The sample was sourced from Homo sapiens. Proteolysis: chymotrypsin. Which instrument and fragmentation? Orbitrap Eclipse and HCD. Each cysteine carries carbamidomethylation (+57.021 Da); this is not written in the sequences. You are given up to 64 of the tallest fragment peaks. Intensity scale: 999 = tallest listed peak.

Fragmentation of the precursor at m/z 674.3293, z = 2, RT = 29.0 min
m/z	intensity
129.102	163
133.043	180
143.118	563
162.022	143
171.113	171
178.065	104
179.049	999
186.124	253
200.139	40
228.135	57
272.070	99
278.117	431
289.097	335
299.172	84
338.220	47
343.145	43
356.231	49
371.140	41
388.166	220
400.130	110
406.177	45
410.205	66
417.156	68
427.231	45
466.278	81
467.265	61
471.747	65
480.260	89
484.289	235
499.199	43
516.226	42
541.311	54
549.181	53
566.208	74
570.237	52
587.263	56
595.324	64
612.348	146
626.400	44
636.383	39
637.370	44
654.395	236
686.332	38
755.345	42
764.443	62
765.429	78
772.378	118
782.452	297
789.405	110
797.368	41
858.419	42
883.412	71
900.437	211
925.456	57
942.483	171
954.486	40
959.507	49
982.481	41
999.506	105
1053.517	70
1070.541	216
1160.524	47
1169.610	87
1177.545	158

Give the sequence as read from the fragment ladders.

With m/z 674.3293 and charge 2+, the precursor has a neutral mass of 1346.644 Da.

The y series is read from the C-terminus and starts from water plus a proton (19.018):
y1 179.049: +160.031 = C(+57.02)
y2 278.117: +99.068 = V
y3 406.177: +128.060 = Q
y4 566.208: +160.031 = C(+57.02)
y(n) 1177.545: +611.337 = an open gap
From the final y ion to the whole peptide (MH+): 170.11 = a gap consistent with A + V, or G + L/I

b ladder (N-terminus first), start = proton (1.007):
b2 171.113: +170.106 = a gap consistent with A + V, or G + L/I
b3 228.135: +57.022 = G
b4 356.231: +128.096 = K
b5 484.289: +128.058 = Q
b6 541.311: +57.022 = G
b7 654.395: +113.084 = L/I
b8 782.452: +128.057 = Q
b9 942.483: +160.031 = C(+57.02)
b10 1070.541: +128.058 = Q
b11 1169.610: +99.069 = V
Interval from the last b ion to the full peptide (MH+ less H2O): 160.03 = C(+57.02)

The steps fix [170.106]GKQGLQCQVC, where a mass stands for residues that they leave open. Read L as L or I.

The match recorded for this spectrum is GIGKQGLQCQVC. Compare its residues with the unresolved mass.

170.106 = GI (calculated 170.106)
The whole peptide comes to 1346.643 Da, against 1346.644 measured.

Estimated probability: 99%
Interpreted peaks: 179.049 [y1], 278.117 [y2], 406.177 [y3], 566.208 [y4], 1177.545 [y10], 171.113 [b2], 228.135 [b3], 356.231 [b4], 484.289 [b5], 541.311 [b6], 654.395 [b7], 782.452 [b8], 942.483 [b9], 471.747 [b9 2+], 1070.541 [b10], 1169.610 [b11], 388.166 [y3-H2O], 549.181 [y4-NH3], 1160.524 [y10-NH3], 338.220 [b4-H2O], 466.278 [b5-H2O], 467.265 [b5-NH3], 636.383 [b7-H2O], 637.370 [b7-NH3], 764.443 [b8-H2O], 765.429 [b8-NH3], 925.456 [b9-NH3], 1053.517 [b10-NH3], 143.118 [a2], 200.139 [a3], 626.400 [a7], 186.124 [internal-GK], 289.097 [internal-QC], 299.172 [internal-QGL], 417.156 [internal-QCQ], 427.231 [internal-QGLQ], 516.226 [internal-QCQV], 133.043 [imm(C(cam))]